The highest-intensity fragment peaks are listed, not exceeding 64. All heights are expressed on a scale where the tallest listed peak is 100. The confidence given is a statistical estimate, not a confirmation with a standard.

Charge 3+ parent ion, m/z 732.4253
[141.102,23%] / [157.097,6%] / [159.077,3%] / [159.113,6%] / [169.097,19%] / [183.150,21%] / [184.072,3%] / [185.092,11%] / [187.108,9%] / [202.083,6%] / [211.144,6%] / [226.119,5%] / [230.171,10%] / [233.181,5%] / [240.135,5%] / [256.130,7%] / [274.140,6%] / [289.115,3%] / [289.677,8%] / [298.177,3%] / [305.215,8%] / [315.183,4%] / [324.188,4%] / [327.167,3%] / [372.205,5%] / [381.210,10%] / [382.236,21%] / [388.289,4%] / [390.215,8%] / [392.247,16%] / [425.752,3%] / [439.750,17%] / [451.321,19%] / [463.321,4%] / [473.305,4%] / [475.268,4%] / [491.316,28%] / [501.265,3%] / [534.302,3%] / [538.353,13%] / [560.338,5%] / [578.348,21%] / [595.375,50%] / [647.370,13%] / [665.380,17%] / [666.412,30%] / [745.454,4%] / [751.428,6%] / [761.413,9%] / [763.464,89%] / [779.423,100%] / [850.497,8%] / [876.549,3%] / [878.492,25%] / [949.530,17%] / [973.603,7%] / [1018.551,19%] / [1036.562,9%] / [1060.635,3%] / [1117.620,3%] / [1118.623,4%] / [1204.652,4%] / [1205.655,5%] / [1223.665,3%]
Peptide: [TMTpro]-SVSSNVASVSPIPAGSK[TMTpro]
Match probability: 99%
Mods: a TMTpro tag on the N-terminus and a TMTpro tag on K17; Molecular formula: C83[13C]14H165N21[15N]4O31; Calculated monoisotopic mass: 2194.2454 Da; Precursor mass error: +3.9 ppm; Intensity explained: 89%; Bonds covered: 16 of 16; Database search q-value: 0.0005; Organism: Rattus norvegicus; Residues whose order the peaks leave open: none
Ions assigned: internal PA-CO 141.102, internal SP-CO 157.097, internal AS 159.077, internal VS-CO 159.113, internal PA 169.097, internal PI-CO 183.150, internal SN-H2O 184.072, internal SP 185.092, internal VS 187.108, internal SN 202.083, internal PI 211.144, internal PAG 226.119, internal VSS-H2O 256.130, internal VSS 274.140, internal SSN 289.115, y3-NH3^2 289.677, internal SPI 298.177, whole tag 305.215, y5^2 382.236, b1 392.247, y1 451.321, a2 463.321, b2-H2O 473.305, b2 491.316, y2 538.353, b3-H2O 560.338, b3 578.348, y3 595.375, b4-H2O 647.370, b4 665.380, y4 666.412, y5-H2O 745.454, a5 751.428, b5-H2O 761.413, y5 763.464, b5 779.423, a6 850.497, y6 876.549, b6 878.492, b7 949.530, y7 973.603, b8-H2O 1018.551, b8 1036.562, y8 1060.635, b9-H2O 1117.620, b9-H2O iso1 1118.623, b10-H2O 1204.652, b10-H2O iso1 1205.655

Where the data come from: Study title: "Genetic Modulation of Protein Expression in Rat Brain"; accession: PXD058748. This one is from Rattus norvegicus. Sample details: material: whole brain. Enzymatic digestion was performed using trypsin. Acquisition: HCD on Orbitrap Fusion.